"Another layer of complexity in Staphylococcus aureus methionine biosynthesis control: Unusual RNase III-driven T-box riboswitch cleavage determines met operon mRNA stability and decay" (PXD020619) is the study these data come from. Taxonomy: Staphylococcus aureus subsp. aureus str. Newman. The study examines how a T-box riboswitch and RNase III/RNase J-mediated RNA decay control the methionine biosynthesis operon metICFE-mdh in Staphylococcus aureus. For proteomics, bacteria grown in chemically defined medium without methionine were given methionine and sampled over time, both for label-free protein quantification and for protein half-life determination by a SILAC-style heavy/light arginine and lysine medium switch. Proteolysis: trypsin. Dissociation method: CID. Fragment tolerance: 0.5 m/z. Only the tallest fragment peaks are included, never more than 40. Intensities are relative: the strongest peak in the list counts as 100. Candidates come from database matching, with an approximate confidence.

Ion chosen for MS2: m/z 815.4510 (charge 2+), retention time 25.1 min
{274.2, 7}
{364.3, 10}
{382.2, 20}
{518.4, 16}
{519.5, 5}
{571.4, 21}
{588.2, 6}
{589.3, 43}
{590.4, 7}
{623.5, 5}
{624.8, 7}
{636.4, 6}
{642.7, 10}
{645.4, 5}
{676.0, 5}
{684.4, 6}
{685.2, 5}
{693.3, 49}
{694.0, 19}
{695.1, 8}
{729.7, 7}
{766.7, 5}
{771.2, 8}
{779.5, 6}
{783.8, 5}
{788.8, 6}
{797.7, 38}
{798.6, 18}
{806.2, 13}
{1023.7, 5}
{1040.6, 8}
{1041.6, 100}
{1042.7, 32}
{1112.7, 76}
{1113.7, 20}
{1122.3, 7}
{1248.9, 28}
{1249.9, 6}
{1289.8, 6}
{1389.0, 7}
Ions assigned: {"b3-H2O": 364.3, "b3": 382.2, "b4": 518.4, "b4 iso1": 519.5, "b5-H2O": 571.4, "b5": 589.3, "b5 iso1": 590.4, "y12 2+": 624.8, "y6": 642.7, "b12 2+": 645.4, "y13 2+": 693.3, "y10-H2O": 1023.7, "y10": 1041.6, "y10 iso1": 1042.7, "y11": 1112.7, "y11 iso1": 1113.7, "y12": 1248.9, "y12 iso1": 1249.9, "b12": 1289.8, "b13": 1389.0}
Match: MIHK[+8.0142]APNTSSTIVSK[+8.0142]
Assignment confidence: high, 99%
Mods: a heavy SILAC label on K4 and a heavy SILAC label on K15
Molecular formula: C57[13C]12H120N16[15N]4O22S
Calculated monoisotopic mass: 1628.8891 Da
Mass error: -1.0 ppm
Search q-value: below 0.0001
Protein's organism: Staphylococcus aureus